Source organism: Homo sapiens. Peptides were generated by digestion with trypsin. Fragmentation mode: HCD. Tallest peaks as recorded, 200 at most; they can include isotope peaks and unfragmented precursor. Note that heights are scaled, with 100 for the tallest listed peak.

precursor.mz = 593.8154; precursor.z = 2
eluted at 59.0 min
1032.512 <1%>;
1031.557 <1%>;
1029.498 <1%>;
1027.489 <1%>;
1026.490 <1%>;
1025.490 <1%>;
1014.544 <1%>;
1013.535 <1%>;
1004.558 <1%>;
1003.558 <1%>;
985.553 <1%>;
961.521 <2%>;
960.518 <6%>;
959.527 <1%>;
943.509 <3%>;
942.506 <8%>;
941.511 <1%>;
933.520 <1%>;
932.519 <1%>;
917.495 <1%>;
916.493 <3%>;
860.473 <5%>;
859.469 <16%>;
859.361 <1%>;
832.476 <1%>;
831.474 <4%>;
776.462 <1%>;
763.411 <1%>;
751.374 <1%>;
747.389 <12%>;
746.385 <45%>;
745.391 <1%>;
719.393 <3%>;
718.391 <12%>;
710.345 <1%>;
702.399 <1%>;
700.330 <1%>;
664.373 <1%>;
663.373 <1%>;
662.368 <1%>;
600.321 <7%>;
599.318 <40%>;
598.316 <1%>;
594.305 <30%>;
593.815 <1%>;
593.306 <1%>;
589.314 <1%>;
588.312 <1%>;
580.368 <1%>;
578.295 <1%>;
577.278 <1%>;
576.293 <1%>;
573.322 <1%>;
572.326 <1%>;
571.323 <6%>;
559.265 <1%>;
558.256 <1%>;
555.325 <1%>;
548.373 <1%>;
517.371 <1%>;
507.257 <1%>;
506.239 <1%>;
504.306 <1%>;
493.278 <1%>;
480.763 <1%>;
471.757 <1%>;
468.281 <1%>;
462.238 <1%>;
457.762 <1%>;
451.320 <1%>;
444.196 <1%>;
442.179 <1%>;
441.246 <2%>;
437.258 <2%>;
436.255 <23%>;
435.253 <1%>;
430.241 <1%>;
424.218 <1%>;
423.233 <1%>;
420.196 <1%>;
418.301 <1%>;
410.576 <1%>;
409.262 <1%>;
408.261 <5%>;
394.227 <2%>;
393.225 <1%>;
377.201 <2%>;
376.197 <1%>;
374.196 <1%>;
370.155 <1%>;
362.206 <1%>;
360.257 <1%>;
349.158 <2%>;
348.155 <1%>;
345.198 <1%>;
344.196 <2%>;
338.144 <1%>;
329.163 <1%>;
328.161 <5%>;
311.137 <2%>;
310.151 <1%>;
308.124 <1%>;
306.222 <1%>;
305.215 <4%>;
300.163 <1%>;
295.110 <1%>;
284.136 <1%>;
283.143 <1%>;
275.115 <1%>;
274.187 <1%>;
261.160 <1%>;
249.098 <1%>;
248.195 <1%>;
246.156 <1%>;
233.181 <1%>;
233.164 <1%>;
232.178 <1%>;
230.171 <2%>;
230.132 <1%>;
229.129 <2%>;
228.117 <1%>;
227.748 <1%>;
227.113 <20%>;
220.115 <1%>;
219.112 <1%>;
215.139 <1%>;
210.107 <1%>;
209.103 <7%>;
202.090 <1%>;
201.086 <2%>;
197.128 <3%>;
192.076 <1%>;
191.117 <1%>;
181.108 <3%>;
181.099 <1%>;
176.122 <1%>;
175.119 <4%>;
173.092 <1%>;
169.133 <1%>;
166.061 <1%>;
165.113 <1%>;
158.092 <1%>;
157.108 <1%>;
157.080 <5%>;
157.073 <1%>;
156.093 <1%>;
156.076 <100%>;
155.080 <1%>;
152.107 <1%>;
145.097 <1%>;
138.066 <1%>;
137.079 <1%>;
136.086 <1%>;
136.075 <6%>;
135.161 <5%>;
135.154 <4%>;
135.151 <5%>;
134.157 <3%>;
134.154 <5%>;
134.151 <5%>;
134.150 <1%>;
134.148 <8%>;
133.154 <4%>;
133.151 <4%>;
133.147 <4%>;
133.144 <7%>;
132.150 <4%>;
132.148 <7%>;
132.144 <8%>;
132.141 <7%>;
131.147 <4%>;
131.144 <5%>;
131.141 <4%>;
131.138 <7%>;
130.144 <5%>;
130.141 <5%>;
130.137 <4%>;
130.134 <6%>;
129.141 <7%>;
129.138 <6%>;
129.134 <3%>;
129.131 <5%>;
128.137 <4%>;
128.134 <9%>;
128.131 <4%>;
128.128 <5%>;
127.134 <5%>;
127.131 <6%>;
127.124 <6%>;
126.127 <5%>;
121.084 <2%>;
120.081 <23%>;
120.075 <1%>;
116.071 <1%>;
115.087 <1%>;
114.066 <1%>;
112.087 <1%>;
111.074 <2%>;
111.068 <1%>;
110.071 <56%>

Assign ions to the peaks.
y1+ 156.076, y2+ 227.113, y3+ 328.161, y4+ 441.246, y5+ 588.312, y6+ 751.374, b1+ 436.255, b2+ 599.318, b3+ 746.385, b4+ 859.469, b5+ 960.518, b6+ 1031.557, y1-H2O+ 138.066, y2-H2O+ 209.103, y3-H2O+ 310.151, y4-H2O+ 423.233, b5-H2O+ 942.506, b6-H2O+ 1013.535, a1+ 408.261, a2+ 571.323, a3+ 718.391, a4+ 831.474, a5+ 932.519, a6+ 1003.558, prec++ 593.815, internal TA-CO 145.097, internal TA-H2O 155.080, internal TA 173.092, internal LT-H2O 197.128, internal LT 215.139, internal FL-CO 233.164, internal FL 261.160, internal YF-CO 283.143, internal YF 311.137, internal FLT-H2O 344.196, internal FLT 362.206, imm(H) 110.071, imm(F) 120.081, imm(Y) 136.075, tag ion 305.215, reporter 126.127, reporter 127.124, reporter 127.131, reporter 127.134, reporter 128.128, reporter 128.131, reporter 128.134, reporter 128.137, reporter 129.131, reporter 129.134, reporter 129.138, reporter 129.141, reporter 130.134, reporter 130.137, reporter 130.141, reporter 130.144, reporter 131.138, reporter 131.141, reporter 131.144, reporter 131.147, reporter 132.141, reporter 132.144, reporter 132.148, reporter 132.150, reporter 133.144, reporter 133.147, reporter 133.151, reporter 133.154, reporter 134.148, reporter 134.150, reporter 134.151, reporter 134.154, reporter 134.157, reporter 135.151, reporter 135.154, reporter 135.161, imm(H) M+1 111.074, imm(F) M+1 121.084, imm(Y) M+1 137.079, y1+ M+1 157.080, y2-H2O+ M+1 210.107, y2+ M+1 228.117, y3+ M+1 329.163, internal FLT-H2O M+1 345.198, a1+ M+1 409.262, b1+ M+1 437.258, a2+ M+1 572.326, y5+ M+1 589.314, b2+ M+1 600.321, a3+ M+1 719.393, b3+ M+1 747.389, a4+ M+1 832.476, b4+ M+1 860.473, a5+ M+1 933.520, b5-H2O+ M+1 943.509, b5+ M+1 961.521, a6+ M+1 1004.558, b6-H2O+ M+1 1014.544

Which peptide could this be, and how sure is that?
[+304.2071]-MYFLTAH (prob. 0.99)